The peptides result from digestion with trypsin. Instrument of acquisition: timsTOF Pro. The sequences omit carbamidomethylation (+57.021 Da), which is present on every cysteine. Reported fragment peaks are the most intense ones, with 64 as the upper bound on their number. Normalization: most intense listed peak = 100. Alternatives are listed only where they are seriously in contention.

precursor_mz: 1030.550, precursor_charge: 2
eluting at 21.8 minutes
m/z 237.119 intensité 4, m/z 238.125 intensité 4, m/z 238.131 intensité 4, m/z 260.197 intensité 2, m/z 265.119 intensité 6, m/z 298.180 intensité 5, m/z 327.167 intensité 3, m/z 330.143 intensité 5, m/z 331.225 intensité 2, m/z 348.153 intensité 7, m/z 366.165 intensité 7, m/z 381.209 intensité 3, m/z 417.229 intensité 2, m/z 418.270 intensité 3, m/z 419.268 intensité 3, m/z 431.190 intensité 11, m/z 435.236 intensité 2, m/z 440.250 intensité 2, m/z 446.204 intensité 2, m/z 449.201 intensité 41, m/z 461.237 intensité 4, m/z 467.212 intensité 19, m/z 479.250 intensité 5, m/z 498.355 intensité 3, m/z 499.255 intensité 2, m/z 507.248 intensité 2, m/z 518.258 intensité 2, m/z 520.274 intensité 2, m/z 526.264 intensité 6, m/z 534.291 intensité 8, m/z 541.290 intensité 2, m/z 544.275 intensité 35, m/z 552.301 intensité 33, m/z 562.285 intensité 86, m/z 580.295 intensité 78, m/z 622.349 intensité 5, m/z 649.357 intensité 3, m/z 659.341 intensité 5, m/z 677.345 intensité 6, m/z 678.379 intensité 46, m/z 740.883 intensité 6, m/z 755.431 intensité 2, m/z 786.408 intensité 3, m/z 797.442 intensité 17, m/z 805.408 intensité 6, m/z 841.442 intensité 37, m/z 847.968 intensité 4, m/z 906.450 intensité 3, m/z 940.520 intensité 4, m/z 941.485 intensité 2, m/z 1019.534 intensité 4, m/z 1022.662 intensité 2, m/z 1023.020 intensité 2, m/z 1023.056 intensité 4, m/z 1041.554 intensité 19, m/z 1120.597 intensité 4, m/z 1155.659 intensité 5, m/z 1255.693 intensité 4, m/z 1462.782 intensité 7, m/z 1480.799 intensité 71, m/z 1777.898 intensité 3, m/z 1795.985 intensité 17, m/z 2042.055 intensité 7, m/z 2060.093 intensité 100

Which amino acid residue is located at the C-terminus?
Lysine, K.

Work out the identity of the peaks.
* 260.20 = y2
* 418.27 = y4
* 678.38 = y6
* 841.44 = y7
* 940.52 = y8
* 1041.55 = y9
* 1255.69 = y11
* 1480.80 = y13
* 797.44 = y14++
* 847.97 = y15++
* 1795.99 = y16
* 265.12 = b2
* 366.17 = b3
* 467.21 = b4
* 580.30 = b5
* 677.35 = b6
* 805.41 = b7
* 906.45 = b8
* 1019.53 = b9
* 1120.60 = b10
* 1462.78 = y13-H2O
* 348.15 = b3-H2O
* 449.20 = b4-H2O
* 562.29 = b5-H2O
* 659.34 = b6-H2O
* 237.12 = a2
* 552.30 = a5
* 649.36 = a6
* 2060.09 = prec
* 327.17 = PQT internal
* 440.25 = TLPQ internal
* 461.24 = TVYP internal
* 479.25 = YTTL internal

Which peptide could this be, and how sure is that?
TYTTLPQTLTVYPYSAIK
Estimated probability: 0.99